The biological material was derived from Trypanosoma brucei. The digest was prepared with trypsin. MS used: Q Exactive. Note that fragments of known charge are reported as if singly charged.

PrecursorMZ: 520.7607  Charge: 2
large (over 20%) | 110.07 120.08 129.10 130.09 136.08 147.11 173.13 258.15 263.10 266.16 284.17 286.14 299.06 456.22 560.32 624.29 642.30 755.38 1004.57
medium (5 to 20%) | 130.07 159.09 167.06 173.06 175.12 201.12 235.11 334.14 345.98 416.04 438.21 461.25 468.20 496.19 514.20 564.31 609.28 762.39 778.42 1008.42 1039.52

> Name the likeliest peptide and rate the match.
- DGLLWGDHK, probability 99%

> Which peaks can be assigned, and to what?
- 110.07: Imm-H
- 129.10: y1-H2O
- 130.09: y1-NH3
- 147.11: y1
- 159.09: Imm-W
- 173.06: b2
- 258.15: a3
- 266.16: y2-H2O
- 284.17: y2
- 286.14: b3
- 438.21: y4-H2O
- 456.22: y4
- 496.19: internal-WGDH
- 624.29: y5-H2O
- 642.30: y5
- 755.38: y6

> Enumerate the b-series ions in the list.
b2 and b3.

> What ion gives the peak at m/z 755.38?
The signal at m/z 755.38 corresponds to y6, namely the last 6 residues (LWGDHK), charge 1+.

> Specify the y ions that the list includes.
y1, y2, y4, y5 and y6.

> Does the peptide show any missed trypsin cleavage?
Zero.